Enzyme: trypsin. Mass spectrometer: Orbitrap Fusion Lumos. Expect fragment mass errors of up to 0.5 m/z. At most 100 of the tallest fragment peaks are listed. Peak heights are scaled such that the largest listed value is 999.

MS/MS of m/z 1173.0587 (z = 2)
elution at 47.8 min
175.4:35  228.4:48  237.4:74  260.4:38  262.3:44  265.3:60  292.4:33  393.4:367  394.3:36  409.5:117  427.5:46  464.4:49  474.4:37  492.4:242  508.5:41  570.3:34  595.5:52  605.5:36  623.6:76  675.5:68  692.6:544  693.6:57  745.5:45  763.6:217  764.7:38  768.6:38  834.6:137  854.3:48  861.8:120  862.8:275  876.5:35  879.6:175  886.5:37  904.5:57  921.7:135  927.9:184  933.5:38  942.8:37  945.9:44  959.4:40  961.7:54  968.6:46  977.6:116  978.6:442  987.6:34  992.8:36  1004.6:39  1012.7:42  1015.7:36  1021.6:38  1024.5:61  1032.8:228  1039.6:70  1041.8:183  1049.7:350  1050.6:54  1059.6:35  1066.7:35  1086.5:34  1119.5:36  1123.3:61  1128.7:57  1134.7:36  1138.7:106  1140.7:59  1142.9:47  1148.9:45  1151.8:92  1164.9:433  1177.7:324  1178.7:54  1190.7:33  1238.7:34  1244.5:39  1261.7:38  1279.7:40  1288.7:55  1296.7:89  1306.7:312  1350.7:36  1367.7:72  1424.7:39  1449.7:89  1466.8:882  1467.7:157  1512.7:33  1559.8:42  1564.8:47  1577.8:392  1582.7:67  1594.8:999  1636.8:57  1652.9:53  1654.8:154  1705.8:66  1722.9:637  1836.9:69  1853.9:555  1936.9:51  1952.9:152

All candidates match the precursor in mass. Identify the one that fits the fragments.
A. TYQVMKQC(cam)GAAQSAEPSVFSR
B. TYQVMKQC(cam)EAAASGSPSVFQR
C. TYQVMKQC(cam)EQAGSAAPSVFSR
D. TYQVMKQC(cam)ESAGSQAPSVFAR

C

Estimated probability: 99%
Explained peaks: 175.4 = y1, 237.4 = a2, 262.3 = y2, 265.3 = b2, 393.4 = b3, 394.3 = b3 iso1, 409.5 = y3, 464.4 = a4, 474.4 = b4-H2O, 492.4 = b4, 508.5 = y4, 605.5 = b5-H2O, 623.6 = b5, 675.5 = y6-NH3, 692.6 = y6, 693.6 = y6 iso1, 745.5 = y7-H2O, 763.6 = y7, 764.7 = y7 iso1, 834.6 = y8, 861.8 = b7-H2O or y16^2, 879.6 = b7, 904.5 = y9-NH3, 921.7 = y9, 927.9 = y17^2, 961.7 = y10-NH3, 978.6 = y10, 1021.6 = b8-H2O, 1039.6 = b8, 1049.7 = y11, 1050.6 = y11 iso1, 1140.7 = a9, 1151.8 = b9-NH3, 1177.7 = y12, 1178.7 = y12 iso1, 1279.7 = b10-NH3, 1288.7 = y13-H2O, 1296.7 = b10, 1306.7 = y13, 1350.7 = b11-NH3, 1367.7 = b11, 1424.7 = b12, 1449.7 = y14-NH3, 1466.8 = y14, 1467.7 = y14 iso1, 1564.8 = b14-H2O, 1577.8 = y15-NH3, 1582.7 = b14, 1594.8 = y15, 1636.8 = b15-NH3, 1705.8 = y16-NH3, 1722.9 = y16, 1853.9 = y17, 1936.9 = b18, 1952.9 = y18